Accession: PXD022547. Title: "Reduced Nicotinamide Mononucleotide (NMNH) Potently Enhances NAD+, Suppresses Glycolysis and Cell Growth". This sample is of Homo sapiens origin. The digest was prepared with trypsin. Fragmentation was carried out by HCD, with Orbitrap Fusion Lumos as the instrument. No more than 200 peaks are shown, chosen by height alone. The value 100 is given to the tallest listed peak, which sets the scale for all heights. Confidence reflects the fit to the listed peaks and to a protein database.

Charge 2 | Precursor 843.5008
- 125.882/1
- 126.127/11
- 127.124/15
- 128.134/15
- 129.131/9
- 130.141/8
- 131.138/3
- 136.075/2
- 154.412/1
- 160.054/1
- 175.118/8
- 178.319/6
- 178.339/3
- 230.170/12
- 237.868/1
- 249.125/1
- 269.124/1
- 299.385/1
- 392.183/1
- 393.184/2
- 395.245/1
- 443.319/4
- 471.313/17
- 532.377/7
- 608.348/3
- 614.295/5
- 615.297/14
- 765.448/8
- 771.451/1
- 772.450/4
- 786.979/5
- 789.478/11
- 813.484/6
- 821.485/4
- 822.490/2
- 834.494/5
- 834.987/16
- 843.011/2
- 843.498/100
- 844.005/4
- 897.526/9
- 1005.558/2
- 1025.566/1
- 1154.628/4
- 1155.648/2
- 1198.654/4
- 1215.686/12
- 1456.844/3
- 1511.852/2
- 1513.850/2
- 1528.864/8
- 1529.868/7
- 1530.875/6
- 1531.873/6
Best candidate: (ac)-AK(tmt)PLTDQEK(tmt)R
Probability correct: 0.99
PTMs: acetylation on the N-terminus, a TMT 6/10/11-plex tag on K2 and a TMT 6/10/11-plex tag on K9; Elemental formula: C68[13C]8H130N18[15N]2O22; Calculated monoisotopic mass: 1684.9878 Da; Precursor error: -0.4 ppm; Intensity explained: 73%; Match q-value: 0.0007; Protein match: Glycogen phosphorylase, liver form (PYGL, P06737); Residues: 2-11; Organism: Homo sapiens; Residues whose order the peaks leave open: P3-L4, T5-D6, Q7-E8
Ions assigned: prec^2 at 843.498; b2 at 471.313; prec-17^2 at 834.987; reporter ion at 128.134; reporter ion at 127.124; intact tag at 230.170; y8 at 1215.686; y4 at 789.478; reporter ion at 126.127; b6 at 897.526; reporter ion at 129.131; y1 at 175.118; reporter ion at 130.141; y2 at 532.377; prec-18^2 at 834.494; y9^2 at 786.979; prec^2+i at 844.005; a2 at 443.319; y4-17 at 772.450; y8-17 at 1198.654; b8 at 1154.628; y8^2 at 608.348; reporter ion at 131.138; y6 at 1005.558